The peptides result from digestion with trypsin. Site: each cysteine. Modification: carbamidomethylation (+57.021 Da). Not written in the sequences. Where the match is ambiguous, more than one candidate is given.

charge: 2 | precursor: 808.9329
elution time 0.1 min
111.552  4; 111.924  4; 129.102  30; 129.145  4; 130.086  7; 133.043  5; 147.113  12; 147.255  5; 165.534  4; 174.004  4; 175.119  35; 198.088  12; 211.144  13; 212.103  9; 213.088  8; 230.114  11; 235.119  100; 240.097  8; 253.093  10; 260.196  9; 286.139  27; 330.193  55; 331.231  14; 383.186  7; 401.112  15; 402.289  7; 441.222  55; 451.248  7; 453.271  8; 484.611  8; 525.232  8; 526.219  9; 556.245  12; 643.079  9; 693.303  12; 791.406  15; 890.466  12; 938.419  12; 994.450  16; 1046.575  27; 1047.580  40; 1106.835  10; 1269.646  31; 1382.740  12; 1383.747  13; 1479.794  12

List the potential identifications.
HPLLEHVSMQNALK (high)

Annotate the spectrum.
y1-H2O at 129.102 | y1-NH3 at 130.086 | y1 at 147.113 | b2 at 235.119 | y2 at 260.196 | b3-H2O at 330.193 | y3 at 331.231 | internal PLLE at 453.271 | y7 at 791.406 | y8 at 890.466 | y11 at 1269.646 | y12 at 1382.740 | y12 iso1 at 1383.747 | y13 at 1479.794